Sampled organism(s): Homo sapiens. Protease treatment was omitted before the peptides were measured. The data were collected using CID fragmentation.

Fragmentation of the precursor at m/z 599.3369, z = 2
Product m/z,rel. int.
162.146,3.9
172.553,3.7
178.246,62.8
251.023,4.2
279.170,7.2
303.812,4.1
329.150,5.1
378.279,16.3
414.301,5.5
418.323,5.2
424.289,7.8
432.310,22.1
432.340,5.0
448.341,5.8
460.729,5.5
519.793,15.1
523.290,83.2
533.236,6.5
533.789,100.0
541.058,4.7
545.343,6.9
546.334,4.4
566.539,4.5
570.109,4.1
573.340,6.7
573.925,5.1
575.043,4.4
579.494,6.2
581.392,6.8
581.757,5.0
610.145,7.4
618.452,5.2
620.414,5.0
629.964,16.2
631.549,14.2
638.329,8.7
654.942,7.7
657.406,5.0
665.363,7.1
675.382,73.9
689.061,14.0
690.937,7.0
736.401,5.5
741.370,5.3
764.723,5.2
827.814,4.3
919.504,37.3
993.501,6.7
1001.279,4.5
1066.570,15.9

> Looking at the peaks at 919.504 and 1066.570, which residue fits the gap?
A difference of 147.066 is observed; it matches phenylalanine (F), residue mass 147.068.

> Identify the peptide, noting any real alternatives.
RYILEPFFI
P(correct): 0.99

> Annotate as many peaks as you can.
279.170,y2
523.290,y4
546.334,b4
675.382,b5
919.504,b7
1066.570,b8
533.789,b8++

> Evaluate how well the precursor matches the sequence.
The expected m/z is 599.3370, making the error -0.1 ppm.